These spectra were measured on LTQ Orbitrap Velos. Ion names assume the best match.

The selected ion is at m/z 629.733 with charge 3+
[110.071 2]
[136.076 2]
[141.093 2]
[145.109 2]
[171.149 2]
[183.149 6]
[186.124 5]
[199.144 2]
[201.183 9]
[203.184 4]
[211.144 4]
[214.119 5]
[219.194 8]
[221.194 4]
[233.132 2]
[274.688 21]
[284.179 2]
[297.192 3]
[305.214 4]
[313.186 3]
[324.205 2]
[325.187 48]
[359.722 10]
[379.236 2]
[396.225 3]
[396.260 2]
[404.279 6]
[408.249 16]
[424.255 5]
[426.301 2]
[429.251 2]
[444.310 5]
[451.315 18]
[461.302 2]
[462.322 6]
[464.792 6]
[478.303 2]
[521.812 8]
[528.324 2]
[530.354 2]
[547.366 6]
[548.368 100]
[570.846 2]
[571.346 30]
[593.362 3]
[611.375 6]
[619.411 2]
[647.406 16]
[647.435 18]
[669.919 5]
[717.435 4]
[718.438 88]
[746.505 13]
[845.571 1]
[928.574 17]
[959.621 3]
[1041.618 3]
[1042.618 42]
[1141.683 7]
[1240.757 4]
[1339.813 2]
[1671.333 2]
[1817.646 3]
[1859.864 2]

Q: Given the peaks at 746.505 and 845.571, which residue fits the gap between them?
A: Observed 99.066, residue mass 99.068, matched to valine (V).

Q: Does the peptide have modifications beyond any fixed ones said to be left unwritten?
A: Yes, as follows: an iTRAQ 8-plex tag on the N-terminus and an iTRAQ 8-plex tag on K13.

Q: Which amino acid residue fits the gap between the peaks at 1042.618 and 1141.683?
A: Gap of 99.065 observed, consistent with residue mass 99.068 for valine (V).

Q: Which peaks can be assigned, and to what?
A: 451.315: y1 +K(+304.21), 548.368: y2 +P, 274.688: y2++, 647.435: y3 +V, 746.505: y4 +V, 845.571: y5 +V, 959.621: y6 +N, 404.279: b1 +(+304.21)-V, 461.302: b2 +G, 647.406: b4 +SV, 718.438: b5 +A, 928.574: b7 +PI, 1042.618: b8 +N, 1141.683: b9 +V, 1240.757: b10 +V, 1339.813: b11 +V, 530.354: y2-H2O, 619.411: a4, 171.149: internal VV-CO, 183.149: internal PI-CO, 186.124: internal NV-CO, 199.144: internal VV, 211.144: internal PI, 214.119: internal NV, 313.186: internal NVV, 325.187: internal PIN, 396.225: internal APIN, 424.255: internal PINV, 305.214: intact tag

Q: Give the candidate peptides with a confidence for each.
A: (+304.21)-VGSVAPINVVVPK(+304.21) [99%]

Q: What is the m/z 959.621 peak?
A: The peak at m/z 959.621 is y6: the last 6 residues (NVVVPK), charge 1+.

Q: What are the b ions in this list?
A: b1, b2, b4, b5, b7, b8, b9, b10 and b11.

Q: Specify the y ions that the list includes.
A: y1, y2, y3, y4, y5 and y6.